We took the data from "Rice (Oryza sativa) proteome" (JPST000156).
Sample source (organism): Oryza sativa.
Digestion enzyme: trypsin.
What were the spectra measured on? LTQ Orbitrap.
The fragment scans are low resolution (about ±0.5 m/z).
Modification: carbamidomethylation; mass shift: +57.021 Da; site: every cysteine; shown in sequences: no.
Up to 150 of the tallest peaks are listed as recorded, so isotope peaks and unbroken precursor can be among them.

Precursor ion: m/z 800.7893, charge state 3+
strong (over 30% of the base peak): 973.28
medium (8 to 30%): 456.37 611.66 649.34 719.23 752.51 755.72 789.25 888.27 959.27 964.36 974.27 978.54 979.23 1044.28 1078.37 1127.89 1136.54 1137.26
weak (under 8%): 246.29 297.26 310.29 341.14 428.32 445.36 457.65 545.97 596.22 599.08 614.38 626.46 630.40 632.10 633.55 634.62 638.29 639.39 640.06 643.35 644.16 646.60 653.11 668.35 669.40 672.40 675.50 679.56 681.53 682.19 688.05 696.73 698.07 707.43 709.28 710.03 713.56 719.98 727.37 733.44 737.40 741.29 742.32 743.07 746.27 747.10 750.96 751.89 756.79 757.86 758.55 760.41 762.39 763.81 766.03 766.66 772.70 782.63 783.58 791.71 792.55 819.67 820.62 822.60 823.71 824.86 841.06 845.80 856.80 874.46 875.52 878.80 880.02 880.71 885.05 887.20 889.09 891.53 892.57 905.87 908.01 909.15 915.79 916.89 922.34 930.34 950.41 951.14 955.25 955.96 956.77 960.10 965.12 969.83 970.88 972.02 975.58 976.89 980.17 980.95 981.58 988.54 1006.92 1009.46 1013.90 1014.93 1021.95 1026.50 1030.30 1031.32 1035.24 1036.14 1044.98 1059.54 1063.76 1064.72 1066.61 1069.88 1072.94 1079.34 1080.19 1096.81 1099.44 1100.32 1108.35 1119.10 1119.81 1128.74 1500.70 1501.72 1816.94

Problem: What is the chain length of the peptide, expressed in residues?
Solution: Length: 22 residues.

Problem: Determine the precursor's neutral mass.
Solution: Neutral mass = 3 × (m/z − 1.00728) = 2399.346 Da.

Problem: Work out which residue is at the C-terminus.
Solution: Residue: lysine (K).

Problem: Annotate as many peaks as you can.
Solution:
- y(4), 456.37
- y(6), 626.46
- y(8), 891.53
- y(14)^2, 766.03
- y(18)^2, 978.54
- y(19)^2, 1044.28
- y(21)^2, 1136.54
- b(14)^2, 755.72
- b(15)^2, 819.67
- b(16)^2, 888.27
- b(18)^2, 973.28
- b(18)^3, 649.34
- b(20)^2, 1078.37
- b(20)^3, 719.23
- y(8)-17, 874.46
- y(9)-18, 988.54
- b(17)^3 or b(12)-17^2, 611.66
- b(21)^2 or y(21)-18^2, 1127.89
- y(8) isotope, 892.57

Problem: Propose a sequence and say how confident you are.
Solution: KGQMPSQIGVVLRDQHGIPLVK
Chance of being right: 99%
Also possible: n/a

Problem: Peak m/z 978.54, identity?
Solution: m/z 978.54 is due to y(18)^2, that is, the last 18 residues (PSQIGVVLRDQHGIPLVK), charge 2+.